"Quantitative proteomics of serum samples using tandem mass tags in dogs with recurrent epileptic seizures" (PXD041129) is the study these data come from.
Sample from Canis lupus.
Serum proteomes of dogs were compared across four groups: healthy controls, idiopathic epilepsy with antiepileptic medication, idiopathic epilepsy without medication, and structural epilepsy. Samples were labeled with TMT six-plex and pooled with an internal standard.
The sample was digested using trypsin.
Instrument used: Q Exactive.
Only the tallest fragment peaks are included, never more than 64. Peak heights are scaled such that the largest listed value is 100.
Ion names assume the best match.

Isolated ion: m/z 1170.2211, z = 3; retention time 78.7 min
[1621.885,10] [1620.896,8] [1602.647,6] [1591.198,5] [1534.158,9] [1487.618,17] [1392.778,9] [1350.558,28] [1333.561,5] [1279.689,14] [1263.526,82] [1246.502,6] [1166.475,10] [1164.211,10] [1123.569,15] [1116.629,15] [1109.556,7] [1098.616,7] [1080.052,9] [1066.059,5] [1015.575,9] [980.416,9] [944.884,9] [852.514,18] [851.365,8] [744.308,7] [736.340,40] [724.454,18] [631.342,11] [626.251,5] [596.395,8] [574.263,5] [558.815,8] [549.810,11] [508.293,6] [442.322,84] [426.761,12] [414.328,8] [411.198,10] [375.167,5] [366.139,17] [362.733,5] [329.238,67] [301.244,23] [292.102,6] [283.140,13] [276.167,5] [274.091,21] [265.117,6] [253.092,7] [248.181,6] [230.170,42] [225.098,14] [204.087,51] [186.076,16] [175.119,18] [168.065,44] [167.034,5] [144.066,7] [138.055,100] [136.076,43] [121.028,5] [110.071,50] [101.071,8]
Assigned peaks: [(175.119, "y1+"), (276.167, "y2+"), (736.340, "y6+"), (851.365, "y7+"), (980.416, "y8+"), (1166.475, "y10+"), (1263.526, "y11+"), (1350.558, "y12+"), (1487.618, "y13+"), (744.308, "y13++"), (1602.647, "y14+"), (944.884, "y17++"), (1534.158, "y27++"), (329.238, "b1+"), (442.322, "b2+"), (596.395, "b4+"), (724.454, "b5+"), (852.514, "b6+"), (1015.575, "b7+"), (1116.629, "b8+"), (1279.689, "b9+"), (1392.778, "b10+"), (1620.896, "b12+"), (1080.052, "b17++"), (1123.569, "b18++"), (1246.502, "y11-NH3+"), (1098.616, "b8-H2O+"), (301.244, "a1+"), (414.328, "a2+"), (1164.211, "precursor-H2O+++"), (225.098, "internal-HS"), (253.092, "internal-DH"), (265.117, "internal-YT"), (283.140, "internal-PGQ"), (411.198, "internal-PGQQ"), (574.263, "internal-PGQQY"), (101.071, "Q immonium"), (110.071, "H immonium"), (136.076, "Y immonium"), (230.170, "intact tag"), (1621.885, "b12+ iso1")]
Shortlist:
* [TMT6plex]-VLPGQQYTYILDASQDHSPGEEDSNC[Carbamidomethyl]VTR (confidence 99%)
Formula: C146[13C]4H231N40[15N]O54S
Calculated mass: 3507.6415 Da
Backbone bonds with an ion: 20 of 28
Precursor neutral mass: 3507.641 Da